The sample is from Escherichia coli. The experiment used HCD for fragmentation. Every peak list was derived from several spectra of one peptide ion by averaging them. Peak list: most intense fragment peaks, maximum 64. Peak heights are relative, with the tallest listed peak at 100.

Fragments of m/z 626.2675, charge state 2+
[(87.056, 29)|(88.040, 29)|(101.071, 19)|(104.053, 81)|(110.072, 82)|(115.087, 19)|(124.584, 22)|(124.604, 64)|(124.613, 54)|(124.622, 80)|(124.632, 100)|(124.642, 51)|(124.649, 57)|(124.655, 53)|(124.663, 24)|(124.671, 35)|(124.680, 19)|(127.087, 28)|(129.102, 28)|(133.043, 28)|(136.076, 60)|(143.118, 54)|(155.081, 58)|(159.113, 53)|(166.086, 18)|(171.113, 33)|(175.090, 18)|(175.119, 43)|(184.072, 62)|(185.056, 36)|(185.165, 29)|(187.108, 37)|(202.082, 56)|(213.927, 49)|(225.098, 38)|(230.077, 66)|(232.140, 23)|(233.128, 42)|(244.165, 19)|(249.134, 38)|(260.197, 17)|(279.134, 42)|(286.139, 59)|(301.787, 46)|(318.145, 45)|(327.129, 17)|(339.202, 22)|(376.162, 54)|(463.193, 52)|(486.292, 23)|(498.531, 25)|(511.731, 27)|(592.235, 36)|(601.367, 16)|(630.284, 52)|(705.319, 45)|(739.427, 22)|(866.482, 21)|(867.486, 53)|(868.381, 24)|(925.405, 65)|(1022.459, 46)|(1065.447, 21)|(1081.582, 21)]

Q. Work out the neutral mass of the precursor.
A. The neutral mass is 1250.520 Da, from (m/z − 1.00728) × 2.

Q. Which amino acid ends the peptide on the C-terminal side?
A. Tyrosine [Y].

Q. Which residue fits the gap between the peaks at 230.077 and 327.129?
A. Peak-to-peak difference 97.052; matches proline (P), residue mass 97.053.

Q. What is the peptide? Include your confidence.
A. NDPGYLESHGY
Posterior probability: 99%

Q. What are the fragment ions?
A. 87.056 = a1 | 88.040 = immonium D | 110.072 = immonium H | 136.076 = immonium Y | 202.082 = a2 | 230.077 = b2 | 318.145 = int(PGY) | 327.129 = b3 | 376.162 = y3 | 463.193 = y4 | 511.731 = y9^2 | 592.235 = y5 | 705.319 = y6 | 868.381 = y7 | 925.405 = y8 | 1022.459 = y9

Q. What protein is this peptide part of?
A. Probable L,D-transpeptidase YcbB (ycbB, P22525), residues 442 to 452.